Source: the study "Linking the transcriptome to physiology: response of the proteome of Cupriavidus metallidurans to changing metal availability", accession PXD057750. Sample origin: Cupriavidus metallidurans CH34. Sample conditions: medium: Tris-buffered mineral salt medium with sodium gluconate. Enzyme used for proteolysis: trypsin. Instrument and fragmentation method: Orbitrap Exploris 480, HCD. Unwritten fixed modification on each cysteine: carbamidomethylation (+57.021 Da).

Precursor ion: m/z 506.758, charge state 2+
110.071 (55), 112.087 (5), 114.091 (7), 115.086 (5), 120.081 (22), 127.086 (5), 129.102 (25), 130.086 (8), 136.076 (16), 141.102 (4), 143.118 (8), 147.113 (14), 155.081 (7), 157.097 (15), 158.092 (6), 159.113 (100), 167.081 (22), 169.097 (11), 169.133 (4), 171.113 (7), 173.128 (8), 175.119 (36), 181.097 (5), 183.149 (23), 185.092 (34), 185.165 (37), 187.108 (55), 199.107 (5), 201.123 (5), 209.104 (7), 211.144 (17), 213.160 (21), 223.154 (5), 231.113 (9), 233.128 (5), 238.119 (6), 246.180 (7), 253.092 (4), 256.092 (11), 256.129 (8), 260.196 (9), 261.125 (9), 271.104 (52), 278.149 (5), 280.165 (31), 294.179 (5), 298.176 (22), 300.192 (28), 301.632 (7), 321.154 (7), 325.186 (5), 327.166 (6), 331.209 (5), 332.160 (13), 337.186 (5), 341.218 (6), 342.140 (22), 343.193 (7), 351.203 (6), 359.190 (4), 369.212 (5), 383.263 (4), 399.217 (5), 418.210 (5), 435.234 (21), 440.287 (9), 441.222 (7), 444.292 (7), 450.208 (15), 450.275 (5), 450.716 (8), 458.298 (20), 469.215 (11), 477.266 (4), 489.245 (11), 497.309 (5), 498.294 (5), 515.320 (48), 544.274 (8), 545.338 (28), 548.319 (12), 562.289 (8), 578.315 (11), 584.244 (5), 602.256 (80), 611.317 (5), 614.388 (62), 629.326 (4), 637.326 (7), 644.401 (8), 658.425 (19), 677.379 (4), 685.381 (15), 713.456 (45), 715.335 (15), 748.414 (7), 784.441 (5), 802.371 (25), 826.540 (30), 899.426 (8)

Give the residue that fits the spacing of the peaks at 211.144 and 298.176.
The separation is 87.032, consistent with serine (S) at residue mass 87.032.

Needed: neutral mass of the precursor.
1011.501 Da, i.e. (m/z − 1.00728) × 2.

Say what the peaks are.
y2 271.104; y3 342.140; y5 602.256; y5(2+) 301.632; y6 715.335; y7 802.371; y8 899.426; b2 211.144; b3 298.176; y2-H2O 253.092; y5-H2O 584.244; b3-H2O 280.165; a2 183.149; int PYA 332.160; int PSLPYA 629.326; imm. H 110.071; imm. Y 136.076

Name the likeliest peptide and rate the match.
LPSLPYAHD
How sure: 0.99

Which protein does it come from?
Superoxide dismutase (sodB, Q1LR01), residues 5 to 13.

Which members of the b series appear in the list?
b2 and b3.